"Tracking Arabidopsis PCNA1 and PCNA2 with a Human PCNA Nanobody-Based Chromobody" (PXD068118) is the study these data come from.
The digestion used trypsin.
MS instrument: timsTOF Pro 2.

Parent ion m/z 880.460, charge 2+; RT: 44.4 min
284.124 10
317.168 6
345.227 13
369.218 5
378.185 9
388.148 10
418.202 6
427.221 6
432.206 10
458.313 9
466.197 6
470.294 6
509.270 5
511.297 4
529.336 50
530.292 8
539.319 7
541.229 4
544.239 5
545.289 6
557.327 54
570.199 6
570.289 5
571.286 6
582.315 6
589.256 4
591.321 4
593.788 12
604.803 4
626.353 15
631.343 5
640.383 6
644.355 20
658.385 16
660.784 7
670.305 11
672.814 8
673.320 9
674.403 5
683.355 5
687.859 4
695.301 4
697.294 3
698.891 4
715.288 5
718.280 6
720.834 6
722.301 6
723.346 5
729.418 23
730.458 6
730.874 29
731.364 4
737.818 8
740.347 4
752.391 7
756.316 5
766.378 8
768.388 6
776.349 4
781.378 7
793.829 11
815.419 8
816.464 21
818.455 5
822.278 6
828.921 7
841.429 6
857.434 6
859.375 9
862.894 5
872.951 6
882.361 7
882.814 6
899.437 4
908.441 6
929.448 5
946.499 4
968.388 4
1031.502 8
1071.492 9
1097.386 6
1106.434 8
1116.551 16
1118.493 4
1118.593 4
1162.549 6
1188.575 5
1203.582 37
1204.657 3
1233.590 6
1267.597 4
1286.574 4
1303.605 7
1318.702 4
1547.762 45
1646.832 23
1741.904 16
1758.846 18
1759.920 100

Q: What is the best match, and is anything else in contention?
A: LVSSGISGNESAEALIGR (99%)

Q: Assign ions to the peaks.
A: y3 +IGR at 345.227, y4 +L at 458.313, y5 +A at 529.336, y6 +E at 658.385, y7 +A at 729.418, y8 +S at 816.464, y11 +GNE at 1116.551, y12 +S at 1203.582, y15^2+ +SGI at 730.874, y16 +S at 1547.762, y17 +V at 1646.832, b6 at 557.327, b7 +S at 644.355, b9 +GN at 815.419, b11 +ES at 1031.502, y6-H2O at 640.383, y12-NH3^2+ at 593.788, b4-H2O at 369.218, b6-H2O at 539.319, b7-H2O at 626.353, prec at 1759.920

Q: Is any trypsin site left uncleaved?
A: No site was missed.